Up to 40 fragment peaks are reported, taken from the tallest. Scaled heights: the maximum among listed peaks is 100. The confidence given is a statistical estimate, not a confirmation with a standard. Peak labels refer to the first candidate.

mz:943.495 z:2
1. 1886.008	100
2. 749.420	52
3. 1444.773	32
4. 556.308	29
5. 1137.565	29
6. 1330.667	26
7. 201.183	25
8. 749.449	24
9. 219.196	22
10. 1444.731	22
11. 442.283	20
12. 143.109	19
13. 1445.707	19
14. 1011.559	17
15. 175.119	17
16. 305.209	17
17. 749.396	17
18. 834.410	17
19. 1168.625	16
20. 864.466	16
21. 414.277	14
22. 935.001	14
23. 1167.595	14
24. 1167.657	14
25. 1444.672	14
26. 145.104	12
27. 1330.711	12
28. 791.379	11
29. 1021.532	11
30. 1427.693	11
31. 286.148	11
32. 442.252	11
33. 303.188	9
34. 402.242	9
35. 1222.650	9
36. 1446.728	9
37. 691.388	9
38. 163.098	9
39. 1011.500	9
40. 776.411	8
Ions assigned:
175.119,y(1)+
402.242,y(3)+
749.420,y(6)+
864.466,y(7)+
1167.595,y(10)+
1330.667,y(11)+
1444.731,y(12)+
556.308,b(2)+
776.411,b(4)+
1137.565,b(7)+
286.148,y(2)-NH3+
1427.693,y(12)-NH3+
414.277,a(1)+
691.388,a(3)+
935.001,precursor-NH3++
305.209,tag ion
Potential peptides: {"(+304.21)-HNYGVFDSFLVQR": "99%"}
PTMs: an iTRAQ 8-plex tag on the N-terminus
Formula: C80[13C]7H128N23[15N]O23
Cleavages seen: 8 of 12
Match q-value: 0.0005

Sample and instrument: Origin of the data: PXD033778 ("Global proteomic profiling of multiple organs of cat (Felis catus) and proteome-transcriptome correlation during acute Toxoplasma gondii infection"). Organism(s): Felis catus. Sample conditions: time: 7 days post-infection. The proteins had been digested by trypsin. Mass spectrometer used: TripleTOF 5600.